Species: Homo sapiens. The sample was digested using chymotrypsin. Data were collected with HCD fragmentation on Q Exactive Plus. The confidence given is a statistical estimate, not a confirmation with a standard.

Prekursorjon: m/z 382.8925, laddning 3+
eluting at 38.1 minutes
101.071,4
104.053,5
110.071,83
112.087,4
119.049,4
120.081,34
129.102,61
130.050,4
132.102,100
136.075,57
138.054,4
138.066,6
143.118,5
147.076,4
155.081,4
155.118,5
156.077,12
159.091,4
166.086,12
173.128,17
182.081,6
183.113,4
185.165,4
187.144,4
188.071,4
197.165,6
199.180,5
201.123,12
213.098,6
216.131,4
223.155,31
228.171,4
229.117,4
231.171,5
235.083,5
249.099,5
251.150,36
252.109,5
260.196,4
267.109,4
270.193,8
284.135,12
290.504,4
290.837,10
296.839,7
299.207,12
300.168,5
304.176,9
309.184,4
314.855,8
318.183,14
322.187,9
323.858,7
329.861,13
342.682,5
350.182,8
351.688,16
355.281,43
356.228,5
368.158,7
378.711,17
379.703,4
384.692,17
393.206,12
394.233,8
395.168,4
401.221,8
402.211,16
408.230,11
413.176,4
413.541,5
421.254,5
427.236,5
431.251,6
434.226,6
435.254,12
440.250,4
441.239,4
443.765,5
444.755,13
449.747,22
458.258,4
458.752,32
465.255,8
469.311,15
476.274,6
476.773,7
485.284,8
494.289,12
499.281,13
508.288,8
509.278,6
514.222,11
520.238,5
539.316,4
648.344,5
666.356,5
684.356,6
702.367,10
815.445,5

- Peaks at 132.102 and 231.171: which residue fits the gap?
  gap=99.069; residue=valine (V); residue mass=99.068

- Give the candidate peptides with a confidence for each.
  HLAHKDLTVL (secure)

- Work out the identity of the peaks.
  [(132.102, "y1"), (231.171, "y2"), (251.150, "b2"), (322.187, "b3"), (702.367, "b6"), (351.688, "b6^2"), (815.445, "b7"), (408.230, "b7^2"), (458.752, "b8^2"), (508.288, "b9^2"), (440.250, "y8-NH3^2"), (304.176, "b3-H2O"), (441.239, "b4-H2O"), (684.356, "b6-H2O"), (342.682, "b6-H2O^2"), (449.747, "b8-H2O^2"), (499.281, "b9-H2O^2"), (223.155, "a2"), (458.258, "int(KDLT)"), (110.071, "immonium H")]

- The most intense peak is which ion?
  That's y1 at m/z 132.102, in other words the last residue (L), charge 1+.

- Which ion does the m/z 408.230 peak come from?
  The ion at m/z 408.230 is b7^2, corresponding to the first 7 residues (HLAHKDL), charge 2+.

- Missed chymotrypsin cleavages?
  2; cleavage was missed after L2 and L7.

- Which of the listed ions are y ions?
  y1 and y2.